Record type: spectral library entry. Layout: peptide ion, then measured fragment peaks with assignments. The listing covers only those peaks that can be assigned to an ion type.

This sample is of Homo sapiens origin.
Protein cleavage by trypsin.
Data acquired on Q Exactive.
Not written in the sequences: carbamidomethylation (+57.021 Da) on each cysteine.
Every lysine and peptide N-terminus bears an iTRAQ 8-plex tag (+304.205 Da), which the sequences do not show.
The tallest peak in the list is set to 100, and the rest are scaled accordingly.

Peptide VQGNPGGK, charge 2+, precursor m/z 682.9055
[212.103,4] PGG internal
[305.209,46] intact tag
[376.284,26] a1
[404.278,100] b1
[451.318,19] y1
[504.342,5] a2
[508.337,12] y2
[532.337,29] b2
[565.361,5] y3
[589.359,18] b3
[644.403,4] y4-H2O
[662.412,74] y4
[674.396,5] prec-NH3²⁺
[675.404,12] a4
[703.399,60] b4
[776.452,10] y5
[833.476,21] y6
[857.472,5] b6
[914.485,3] b7
[944.509,12] y7-NH3
[961.534,9] y7
Confidence in the match: 99%

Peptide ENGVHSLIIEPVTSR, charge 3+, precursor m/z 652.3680
[102.055,4] E immonium
[110.072,100] H immonium
[158.093,4] y1-NH3
[175.119,19] y1
[298.176,3] PVT internal
[346.174,4] y3-NH3
[363.198,3] y3
[421.226,22] b5²⁺
[434.251,10] b1
[455.737,29] b6-H2O²⁺
[464.742,25] b6²⁺
[512.279,12] b7-H2O²⁺
[521.283,6] b7²⁺
[542.296,5] y5-NH3
[548.295,4] b2
[559.320,32] y5
[577.827,3] b8²⁺
[605.317,27] b3
[670.351,3] y6-H2O
[676.390,13] a4
[688.362,8] y6
[704.385,34] b4
[801.447,16] y7
[914.530,13] y8
[1027.616,6] y9
[1114.650,8] y10
Confidence in the match: 99%

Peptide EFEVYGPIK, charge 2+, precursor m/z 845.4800
[102.055,9] E immonium
[136.076,22] Y immonium
[406.258,6] a1
[434.252,63] b1
[451.315,100] y1
[553.326,9] a2
[581.320,20] b2
[661.457,11] y3
[682.368,16] a3
[710.364,63] b3
[718.483,16] y4
[809.434,43] b4
[881.549,10] y5
[944.499,6] a5
[972.499,13] b5
[1029.511,11] b6
Confidence in the match: 99%